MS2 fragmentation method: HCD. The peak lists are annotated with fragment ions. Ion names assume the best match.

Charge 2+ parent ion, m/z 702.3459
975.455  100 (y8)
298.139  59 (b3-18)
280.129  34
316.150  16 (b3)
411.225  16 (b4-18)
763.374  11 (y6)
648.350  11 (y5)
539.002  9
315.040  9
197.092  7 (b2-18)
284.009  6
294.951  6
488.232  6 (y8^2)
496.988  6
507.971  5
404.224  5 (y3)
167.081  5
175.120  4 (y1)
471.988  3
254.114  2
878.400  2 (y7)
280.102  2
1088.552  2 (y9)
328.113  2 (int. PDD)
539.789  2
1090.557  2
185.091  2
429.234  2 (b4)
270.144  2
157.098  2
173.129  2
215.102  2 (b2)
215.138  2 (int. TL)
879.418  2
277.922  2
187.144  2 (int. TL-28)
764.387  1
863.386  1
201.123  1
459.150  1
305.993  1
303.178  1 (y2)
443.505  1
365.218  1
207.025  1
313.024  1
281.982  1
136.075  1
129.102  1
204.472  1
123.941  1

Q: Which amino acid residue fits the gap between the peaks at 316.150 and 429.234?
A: The difference is 113.084, which corresponds to leucine or isoleucine (L/I), residue mass 113.084.

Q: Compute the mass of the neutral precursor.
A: Using (m/z − 1.00728) × 2, the mass is 1402.677 Da.

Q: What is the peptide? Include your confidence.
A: (ac)-ATTLPDDMITQR
How sure: confident, 99%

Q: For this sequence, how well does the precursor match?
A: Error +0.7 ppm vs. calculated m/z 702.3454.

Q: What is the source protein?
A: DnaJ homolog subfamily C member 1 (DNAJC1, Q96KC8), residues 403 to 414.